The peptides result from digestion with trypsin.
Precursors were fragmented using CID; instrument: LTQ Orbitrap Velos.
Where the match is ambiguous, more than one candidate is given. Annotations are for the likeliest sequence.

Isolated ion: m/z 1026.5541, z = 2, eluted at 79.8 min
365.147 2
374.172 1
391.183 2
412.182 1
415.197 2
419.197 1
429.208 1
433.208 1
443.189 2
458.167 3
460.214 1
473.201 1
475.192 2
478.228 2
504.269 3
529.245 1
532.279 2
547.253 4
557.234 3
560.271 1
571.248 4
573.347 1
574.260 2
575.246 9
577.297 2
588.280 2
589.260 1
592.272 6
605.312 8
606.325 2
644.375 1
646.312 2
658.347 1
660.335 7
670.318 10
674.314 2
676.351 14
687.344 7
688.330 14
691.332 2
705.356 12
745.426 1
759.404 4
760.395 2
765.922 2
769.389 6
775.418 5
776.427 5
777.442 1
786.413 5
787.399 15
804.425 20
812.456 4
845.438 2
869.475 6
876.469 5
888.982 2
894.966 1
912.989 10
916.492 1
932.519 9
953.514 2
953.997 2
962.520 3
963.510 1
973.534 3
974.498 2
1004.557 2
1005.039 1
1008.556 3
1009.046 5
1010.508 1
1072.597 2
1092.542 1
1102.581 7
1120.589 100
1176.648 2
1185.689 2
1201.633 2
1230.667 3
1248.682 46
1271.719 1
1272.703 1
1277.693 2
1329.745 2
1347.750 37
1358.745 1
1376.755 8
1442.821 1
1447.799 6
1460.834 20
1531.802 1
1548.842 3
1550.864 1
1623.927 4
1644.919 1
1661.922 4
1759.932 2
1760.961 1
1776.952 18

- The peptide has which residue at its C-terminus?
  K, lysine.

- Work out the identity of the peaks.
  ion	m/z
y(3)	391.183
y(4)	504.269
y(5)	605.312
y(6)	676.351
y(7)	775.418
y(8)	876.469
y(10)	1120.589
y(11)	1248.682
y(12)	1347.750
y(13)	1460.834
y(14)(2+)	812.456
y(15)(2+)	869.475
y(16)(2+)	912.989
y(17)(2+)	962.520
b(5)	429.208
b(6)	592.272
b(7)	705.356
b(8)	804.425
b(9)	932.519
b(11)	1176.648
b(12)	1277.693
b(13)	1376.755
b(14)	1447.799
b(15)	1548.842
b(16)	1661.922
b(17)	1776.952
b(17)(2+)	888.982
y(6)-H2O	658.347
y(10)-H2O	1102.581
y(11)-H2O	1230.667
y(12)-H2O	1329.745
y(13)-H2O	1442.821
b(5)-NH3	412.182
b(6)-H2O	574.260
b(6)-NH3	575.246
b(7)-H2O	687.344
b(7)-NH3	688.330
b(8)-H2O	786.413
b(8)-NH3	787.399
b(13)-H2O	1358.745
b(15)-NH3	1531.802
b(15)-H2O(2+)	765.922
b(17)-NH3	1759.932
a(8)	776.427
internal SNY	365.147
internal SNYI	478.228

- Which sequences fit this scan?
  AGVSNYIVKPFTVATLDEK
How sure: high, 99%

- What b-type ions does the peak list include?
  b5, b6, b7, b8, b9, b11, b12, b13, b14, b15, b16 and b17.

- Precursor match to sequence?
  The error is -0.1 ppm, given a calculated m/z of 1026.5542.